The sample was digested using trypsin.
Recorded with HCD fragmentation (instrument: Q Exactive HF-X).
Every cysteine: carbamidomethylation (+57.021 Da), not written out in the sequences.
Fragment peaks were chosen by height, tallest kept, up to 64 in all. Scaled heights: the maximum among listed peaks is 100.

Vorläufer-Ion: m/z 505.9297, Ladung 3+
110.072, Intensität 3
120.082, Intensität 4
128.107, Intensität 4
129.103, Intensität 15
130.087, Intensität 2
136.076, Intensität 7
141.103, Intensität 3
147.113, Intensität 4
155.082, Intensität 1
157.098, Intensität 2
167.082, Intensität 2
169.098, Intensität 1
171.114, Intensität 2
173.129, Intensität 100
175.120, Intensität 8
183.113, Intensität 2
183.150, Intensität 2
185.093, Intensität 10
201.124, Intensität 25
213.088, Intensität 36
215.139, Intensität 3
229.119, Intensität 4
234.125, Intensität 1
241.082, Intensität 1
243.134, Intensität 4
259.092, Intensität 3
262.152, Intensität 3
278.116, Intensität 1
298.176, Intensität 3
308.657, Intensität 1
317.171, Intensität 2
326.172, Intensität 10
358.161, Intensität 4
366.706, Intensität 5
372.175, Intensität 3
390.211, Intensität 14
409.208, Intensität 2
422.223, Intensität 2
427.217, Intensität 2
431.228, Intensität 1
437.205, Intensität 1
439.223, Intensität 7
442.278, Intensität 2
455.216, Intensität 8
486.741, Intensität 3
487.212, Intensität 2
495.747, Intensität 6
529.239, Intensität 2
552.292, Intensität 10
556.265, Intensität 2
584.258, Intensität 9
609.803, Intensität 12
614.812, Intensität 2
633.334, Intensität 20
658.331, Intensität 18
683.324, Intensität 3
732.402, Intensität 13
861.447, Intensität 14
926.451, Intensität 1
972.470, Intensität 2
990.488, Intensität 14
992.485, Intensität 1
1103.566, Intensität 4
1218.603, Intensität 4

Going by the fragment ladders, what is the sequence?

With m/z 505.9297 and charge 3+, the precursor has a neutral mass of 1514.767 Da.

y fragments, read from the C-terminus, starting with one water and one proton (19.018):
y1 175.120: +156.102 = R
y2 262.152: +87.032 = S
y3 390.211: +128.059 = Q
y5 633.334: +243.123 = perhaps D + K, or R + S (order unknown)
y6 732.402: +99.068 = V
y7 861.447: +129.045 = E
y8 990.488: +129.041 = E
y9 1103.566: +113.078 = L/I
y10 1218.603: +115.037 = D
Gap from the last y ion to MH+: 297.17 = unidentified residues

In the b series, reading runs from the N-terminus and begins at a proton (1.007):
b2 201.124: +200.117 = perhaps L/I + S, or T + V (order unknown)
b3 298.176: +97.052 = P

That gives [200.117 Da]PDLEEV[243.123 Da]QSR; these steps do not settle the rest. I and L are not distinguished.

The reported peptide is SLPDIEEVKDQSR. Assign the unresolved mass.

200.117: SL, 200.116 by calculation
243.123: KD, 243.122 by calculation
Peptide mass: 1514.758 Da (calculated).

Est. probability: 0.99
Matched peaks: 173.129 a2+, 213.088 internal PD, 201.124 b2+, 633.334 y5+, 658.331 y11++, 990.488 y8+, 390.211 y3+, 861.447 y7+, 732.402 y6+, 609.803 y10++, 185.093 internal PD-CO, 326.172 internal LPD, 552.292 y9++, 584.258 internal PDIEE, 455.216 internal PDIE, 175.120 y1+, 439.223 y11+++, 495.747 y8++, 366.706 y6++, 1218.603 y10+, 1103.566 y9+, 243.134 internal IE, 229.119 internal DI, 358.161 internal DIE, 298.176 b3+, 372.175 internal IEE, 486.741 y8-H2O++, 259.092 internal EE, 262.152 y2+, 215.139 internal IE-CO, 683.324 internal PDIEEV, 422.223 y7-H2O++, 317.171 y5++, 972.470 y8-H2O+, 183.113 b2-H2O+, 431.228 y7++, 241.082 internal EE-H2O, 308.657 y5-NH3++